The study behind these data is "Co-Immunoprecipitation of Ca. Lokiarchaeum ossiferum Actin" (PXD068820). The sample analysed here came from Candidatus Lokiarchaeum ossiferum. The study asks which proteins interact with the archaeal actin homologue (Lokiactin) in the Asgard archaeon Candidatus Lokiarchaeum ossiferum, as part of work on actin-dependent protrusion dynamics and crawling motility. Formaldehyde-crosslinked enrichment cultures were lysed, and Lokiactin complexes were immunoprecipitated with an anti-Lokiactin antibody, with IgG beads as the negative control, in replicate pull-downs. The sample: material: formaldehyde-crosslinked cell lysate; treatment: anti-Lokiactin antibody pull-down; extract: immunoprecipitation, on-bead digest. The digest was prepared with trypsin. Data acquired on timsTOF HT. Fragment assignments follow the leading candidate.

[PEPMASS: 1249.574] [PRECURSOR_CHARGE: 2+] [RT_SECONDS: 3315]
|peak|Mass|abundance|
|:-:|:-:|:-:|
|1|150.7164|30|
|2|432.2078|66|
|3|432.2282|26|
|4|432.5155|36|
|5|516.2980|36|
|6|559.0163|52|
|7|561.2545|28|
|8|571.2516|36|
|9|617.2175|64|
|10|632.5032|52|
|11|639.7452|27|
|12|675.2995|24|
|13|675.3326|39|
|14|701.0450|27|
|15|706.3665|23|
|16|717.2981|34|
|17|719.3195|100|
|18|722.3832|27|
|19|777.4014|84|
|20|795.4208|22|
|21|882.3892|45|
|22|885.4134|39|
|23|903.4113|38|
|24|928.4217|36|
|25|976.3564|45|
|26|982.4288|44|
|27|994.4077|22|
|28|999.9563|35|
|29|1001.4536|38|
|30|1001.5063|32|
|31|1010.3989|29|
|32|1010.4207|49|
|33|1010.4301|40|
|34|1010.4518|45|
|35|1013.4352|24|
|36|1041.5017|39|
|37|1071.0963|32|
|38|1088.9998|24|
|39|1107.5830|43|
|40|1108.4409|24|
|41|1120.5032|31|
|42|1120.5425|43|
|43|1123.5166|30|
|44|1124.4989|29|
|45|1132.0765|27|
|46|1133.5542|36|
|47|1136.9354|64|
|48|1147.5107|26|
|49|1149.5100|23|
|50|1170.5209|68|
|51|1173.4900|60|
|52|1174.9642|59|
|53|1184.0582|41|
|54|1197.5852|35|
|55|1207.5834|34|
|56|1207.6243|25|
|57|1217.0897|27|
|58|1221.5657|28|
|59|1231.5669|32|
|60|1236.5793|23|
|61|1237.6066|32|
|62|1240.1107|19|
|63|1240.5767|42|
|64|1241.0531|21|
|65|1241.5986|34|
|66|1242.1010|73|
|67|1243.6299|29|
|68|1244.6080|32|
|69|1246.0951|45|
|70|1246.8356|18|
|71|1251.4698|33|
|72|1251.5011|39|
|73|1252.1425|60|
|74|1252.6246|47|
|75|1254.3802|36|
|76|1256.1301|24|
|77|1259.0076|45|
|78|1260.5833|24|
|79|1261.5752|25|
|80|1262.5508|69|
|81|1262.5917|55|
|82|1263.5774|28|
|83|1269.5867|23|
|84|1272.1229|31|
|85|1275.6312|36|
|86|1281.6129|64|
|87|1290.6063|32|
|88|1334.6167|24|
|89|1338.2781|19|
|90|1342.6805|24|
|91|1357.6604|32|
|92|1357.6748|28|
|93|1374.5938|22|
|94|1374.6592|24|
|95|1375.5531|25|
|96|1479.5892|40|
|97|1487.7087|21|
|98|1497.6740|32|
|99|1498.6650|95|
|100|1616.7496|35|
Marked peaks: 432.2282 [y(3)], 561.2545 [y(4)], 675.2995 [y(5)], 903.4113 [y(7)], 1147.5107 [y(9)], 1374.6592 [y(11)], 1487.7087 [y(12)], 1616.7496 [y(13)], 1120.5032 [y(18)^2], 571.2516 [b(5)], 1010.4207 [b(8)], 1123.5166 [b(9)], 1236.5793 [b(10)], 1497.6740 [b(12)], 885.4134 [y(7)-H2O], 982.4288 [a(8)], 1240.5767 [p-NH3^2], 1498.6650 [b(12) isotope]
Interpretation: EQQNAFYEILNM(ox)PN(deam)LNEEQR with an M+1 precursor, probability 0.85 / other, probability 0.15
Modified residues: oxidation on M12 and deamidation on N14 | Protein match: Immunoglobulin G-binding protein A (spa, P38507) | Residues: 161-180 | Precursor neutral mass: 2497.133 Da (M+1 peak)